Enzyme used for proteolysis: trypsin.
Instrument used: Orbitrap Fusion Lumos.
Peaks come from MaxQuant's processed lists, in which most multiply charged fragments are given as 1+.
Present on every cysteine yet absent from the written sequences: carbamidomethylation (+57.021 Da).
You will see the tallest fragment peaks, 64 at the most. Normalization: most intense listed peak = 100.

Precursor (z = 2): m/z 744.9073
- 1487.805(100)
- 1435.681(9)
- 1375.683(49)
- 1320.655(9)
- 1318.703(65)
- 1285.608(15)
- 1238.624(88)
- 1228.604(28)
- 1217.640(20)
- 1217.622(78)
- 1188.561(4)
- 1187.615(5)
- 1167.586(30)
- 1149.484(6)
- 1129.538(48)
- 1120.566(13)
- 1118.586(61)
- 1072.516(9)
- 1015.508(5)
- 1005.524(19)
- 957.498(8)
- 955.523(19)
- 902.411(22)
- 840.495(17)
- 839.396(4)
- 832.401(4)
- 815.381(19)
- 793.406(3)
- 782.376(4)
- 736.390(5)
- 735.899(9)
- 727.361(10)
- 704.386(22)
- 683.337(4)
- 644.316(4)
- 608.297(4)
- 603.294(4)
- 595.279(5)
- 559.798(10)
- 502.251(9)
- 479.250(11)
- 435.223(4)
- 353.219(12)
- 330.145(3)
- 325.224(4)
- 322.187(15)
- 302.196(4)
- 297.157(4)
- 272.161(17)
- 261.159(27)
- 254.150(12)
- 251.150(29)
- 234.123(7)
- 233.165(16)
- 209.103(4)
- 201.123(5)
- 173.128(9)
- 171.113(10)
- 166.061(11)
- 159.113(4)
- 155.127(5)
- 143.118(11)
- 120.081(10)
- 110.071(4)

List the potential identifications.
AVTVYDK(+8)PASFFK(+8)
Probability correct: 99%
Other possibilities: -

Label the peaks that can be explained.
m/z 155.127: y1
m/z 302.196: y2
m/z 704.386: y6
m/z 840.495: y7
m/z 955.523: y8
m/z 1118.586: y9
m/z 559.798: y9 2+
m/z 1318.703: y11
m/z 171.113: b2
m/z 272.161: b3
m/z 1187.615: b11
m/z 254.150: b3-H2O
m/z 353.219: b4-H2O
m/z 143.118: a2
m/z 735.899: precursor-H2O 2+
m/z 736.390: precursor-NH3 2+
m/z 120.081: immonium F